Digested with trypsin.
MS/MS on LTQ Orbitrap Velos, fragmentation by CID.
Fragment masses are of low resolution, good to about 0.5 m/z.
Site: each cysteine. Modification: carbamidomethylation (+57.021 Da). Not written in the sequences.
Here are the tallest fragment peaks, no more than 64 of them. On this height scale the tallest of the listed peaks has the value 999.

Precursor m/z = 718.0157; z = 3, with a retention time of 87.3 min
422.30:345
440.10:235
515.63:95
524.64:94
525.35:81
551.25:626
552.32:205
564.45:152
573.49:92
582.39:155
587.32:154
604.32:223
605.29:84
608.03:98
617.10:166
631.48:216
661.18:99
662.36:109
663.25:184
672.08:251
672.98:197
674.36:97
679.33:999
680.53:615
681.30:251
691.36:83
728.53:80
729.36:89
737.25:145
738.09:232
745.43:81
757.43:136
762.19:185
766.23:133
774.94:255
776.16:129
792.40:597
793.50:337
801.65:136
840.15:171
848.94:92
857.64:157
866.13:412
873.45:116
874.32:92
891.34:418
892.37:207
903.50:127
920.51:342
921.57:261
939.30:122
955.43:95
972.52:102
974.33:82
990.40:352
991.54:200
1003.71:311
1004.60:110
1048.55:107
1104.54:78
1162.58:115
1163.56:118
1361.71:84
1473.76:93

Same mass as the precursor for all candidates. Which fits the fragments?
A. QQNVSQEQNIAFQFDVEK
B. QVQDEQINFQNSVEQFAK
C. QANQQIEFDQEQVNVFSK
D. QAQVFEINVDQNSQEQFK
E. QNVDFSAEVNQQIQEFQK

E

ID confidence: 99%
Assignments: y5 (679.33) | y4 (551.25) | y6 (792.40) | b8 (891.34) | b15++ (866.13) | b9 (990.40) | y3 (422.30) | y7 (920.51) | y6 M+1 (793.50) | b17++ (1003.71) | y13++ (774.94) | b4-NH3 (440.10) | b5 (604.32) | y10++ (631.48) | b8 M+1 (892.37) | y4 M+1 (552.32) | b9 M+1 (991.54) | b7 (762.19) | a6 (663.25) | b11++ (617.10) | b13++ (737.25) | b14++ (801.65) | b8-H2O (873.45) | y9 (1162.58) | y8 (1048.55) | y16++ (955.43) | b13 (1473.76) | b5 M+1 (605.29) | b6 (691.36) | b13-H2O++ (728.53) | b10 (1104.54)